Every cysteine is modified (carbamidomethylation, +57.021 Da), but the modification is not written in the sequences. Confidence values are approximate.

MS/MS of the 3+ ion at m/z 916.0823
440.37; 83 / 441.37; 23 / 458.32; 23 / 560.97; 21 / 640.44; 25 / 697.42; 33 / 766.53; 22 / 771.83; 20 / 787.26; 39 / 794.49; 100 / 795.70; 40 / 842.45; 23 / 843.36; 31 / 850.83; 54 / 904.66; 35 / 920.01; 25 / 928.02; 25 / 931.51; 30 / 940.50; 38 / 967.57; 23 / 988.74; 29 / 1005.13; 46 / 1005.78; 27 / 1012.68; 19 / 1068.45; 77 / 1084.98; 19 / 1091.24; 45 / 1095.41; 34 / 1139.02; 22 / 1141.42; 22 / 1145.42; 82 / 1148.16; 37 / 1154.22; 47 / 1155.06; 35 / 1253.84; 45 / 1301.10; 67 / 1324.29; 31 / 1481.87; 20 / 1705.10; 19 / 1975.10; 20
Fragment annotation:
440.37  y4
640.44  y6
697.42  y7
794.49  y8
766.53  y17^2
931.51  y21^2
1091.24  y24^2
1154.22  b25^2
928.02  b21-H3PO4^2
1005.13  y22^2 or b23-H3PO4^2
1139.02  y25-NH3^2 or y25-H2O^2
441.37  y4 M+1
Peptide matches:
- S(ph)IGDLTAFTAASGGGAGS(ph)GVDPGSLPPVK, tentative, 50%
- SIGDLT(ph)AFTAASGGGAGS(ph)GVDPGSLPPVK, speculative, 15%
- S(ph)IGDLTAFTAAS(ph)GGGAGSGVDPGSLPPVK, speculative, 5%
Measured neutral mass: 2745.225 Da

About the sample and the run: Recorded for this sample: organism: Chlamydomonas reinhardtii; material: cells; medium: photoautotrophic, nitrogen-deficient, air with 5% CO2. The proteins had been digested by trypsin. These spectra were measured on LTQ Orbitrap. Low-resolution MS/MS; allow 0.5 m/z on fragment masses.